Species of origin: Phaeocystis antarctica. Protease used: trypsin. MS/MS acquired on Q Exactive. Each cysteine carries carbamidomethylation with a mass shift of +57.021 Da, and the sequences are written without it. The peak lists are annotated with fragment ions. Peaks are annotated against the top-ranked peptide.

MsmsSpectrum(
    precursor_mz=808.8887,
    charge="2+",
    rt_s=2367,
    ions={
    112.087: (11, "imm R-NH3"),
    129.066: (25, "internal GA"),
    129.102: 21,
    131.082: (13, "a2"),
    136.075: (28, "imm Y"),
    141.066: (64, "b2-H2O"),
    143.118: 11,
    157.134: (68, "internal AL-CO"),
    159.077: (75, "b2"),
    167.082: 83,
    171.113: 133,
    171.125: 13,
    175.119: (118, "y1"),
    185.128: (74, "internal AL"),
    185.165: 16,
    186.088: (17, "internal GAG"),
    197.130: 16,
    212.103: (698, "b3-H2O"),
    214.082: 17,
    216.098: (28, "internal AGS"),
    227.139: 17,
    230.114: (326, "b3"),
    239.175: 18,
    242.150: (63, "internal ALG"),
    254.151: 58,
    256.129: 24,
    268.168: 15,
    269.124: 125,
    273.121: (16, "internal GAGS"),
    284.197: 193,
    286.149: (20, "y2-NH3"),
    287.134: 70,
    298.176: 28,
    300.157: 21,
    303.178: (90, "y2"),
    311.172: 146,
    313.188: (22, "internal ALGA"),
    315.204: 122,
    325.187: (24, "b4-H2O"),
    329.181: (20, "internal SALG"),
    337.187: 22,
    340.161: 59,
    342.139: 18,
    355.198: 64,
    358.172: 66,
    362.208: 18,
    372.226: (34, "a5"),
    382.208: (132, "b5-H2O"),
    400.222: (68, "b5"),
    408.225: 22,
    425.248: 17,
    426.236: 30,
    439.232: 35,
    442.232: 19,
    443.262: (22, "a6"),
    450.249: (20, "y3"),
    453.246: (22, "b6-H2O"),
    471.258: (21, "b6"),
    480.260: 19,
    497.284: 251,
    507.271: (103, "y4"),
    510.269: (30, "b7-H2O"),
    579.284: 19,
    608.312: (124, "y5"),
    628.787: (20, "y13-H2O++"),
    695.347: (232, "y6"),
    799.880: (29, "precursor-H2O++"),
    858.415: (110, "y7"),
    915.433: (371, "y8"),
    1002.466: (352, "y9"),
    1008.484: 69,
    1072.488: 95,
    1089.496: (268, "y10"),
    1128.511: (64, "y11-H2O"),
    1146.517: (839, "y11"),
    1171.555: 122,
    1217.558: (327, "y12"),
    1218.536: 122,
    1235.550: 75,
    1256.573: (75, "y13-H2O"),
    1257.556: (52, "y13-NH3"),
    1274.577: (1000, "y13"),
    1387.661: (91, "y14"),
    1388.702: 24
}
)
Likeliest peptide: ASALGAGSSGYSTGFQR (confidence 99%)
Elemental formula: C68H105N21O25 | Mass error: +2.3 ppm | Bonds covered: 15 of 16 | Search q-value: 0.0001 | Source protein: FAD-dependent oxidoreductase domain-containing protein 1 (PANT1444_LOCUS49, A0A7S0DV94) | Protein's organism: Phaeocystis antarctica | Order not fixed by the main ion series: A1-S2
Another precursor seems to contribute: VALVYGQM[+15.9949]NEPPGAR/2 at m/z 809.41, with b2 (171.113), b3 (284.197), y5 (497.284), y10 (1072.488), y11 (1235.550)